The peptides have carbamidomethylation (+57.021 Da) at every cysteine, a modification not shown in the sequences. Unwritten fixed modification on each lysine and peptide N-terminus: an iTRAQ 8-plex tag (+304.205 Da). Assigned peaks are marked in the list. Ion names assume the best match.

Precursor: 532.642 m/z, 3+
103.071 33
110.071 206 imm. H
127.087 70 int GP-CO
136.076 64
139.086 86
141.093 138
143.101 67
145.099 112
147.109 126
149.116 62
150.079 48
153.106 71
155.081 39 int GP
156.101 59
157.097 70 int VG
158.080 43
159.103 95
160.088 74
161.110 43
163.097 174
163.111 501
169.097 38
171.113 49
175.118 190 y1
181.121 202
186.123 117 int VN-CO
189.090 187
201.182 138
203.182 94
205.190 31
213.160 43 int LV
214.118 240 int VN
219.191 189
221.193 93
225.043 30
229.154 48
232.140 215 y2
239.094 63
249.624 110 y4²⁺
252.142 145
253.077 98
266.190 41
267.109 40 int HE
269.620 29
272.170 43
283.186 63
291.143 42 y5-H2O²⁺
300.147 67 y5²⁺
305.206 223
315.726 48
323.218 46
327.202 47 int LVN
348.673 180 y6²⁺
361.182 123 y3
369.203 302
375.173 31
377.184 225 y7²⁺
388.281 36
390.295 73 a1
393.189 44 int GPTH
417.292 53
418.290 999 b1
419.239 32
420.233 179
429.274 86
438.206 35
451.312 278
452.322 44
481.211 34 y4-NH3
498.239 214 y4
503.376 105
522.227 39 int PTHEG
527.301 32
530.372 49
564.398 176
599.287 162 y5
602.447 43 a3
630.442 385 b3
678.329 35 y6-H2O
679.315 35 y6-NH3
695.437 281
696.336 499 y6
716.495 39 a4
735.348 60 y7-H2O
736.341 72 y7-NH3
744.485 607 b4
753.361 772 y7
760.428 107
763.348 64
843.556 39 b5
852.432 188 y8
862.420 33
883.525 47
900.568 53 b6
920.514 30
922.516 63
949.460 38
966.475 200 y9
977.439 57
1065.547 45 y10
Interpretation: LLVNVGPTHEGR
Confidence in the match: 0.99
Alternative assignments: none close
Modifications: only the fixed ones; Calculated monoisotopic mass: 1594.9098 Da; Bond coverage: 11 of 11; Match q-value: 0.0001; Protein's organism: Penaeus vannamei; Neutral mass: 1594.904 Da; Peptide ends: one end was not made by the enzyme; Residues whose order the peaks leave open: none

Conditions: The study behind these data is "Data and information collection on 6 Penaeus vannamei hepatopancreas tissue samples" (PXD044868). Source organism: Penaeus vannamei. Proteolysis was carried out with trypsin. MS/MS acquired on Q Exactive HF.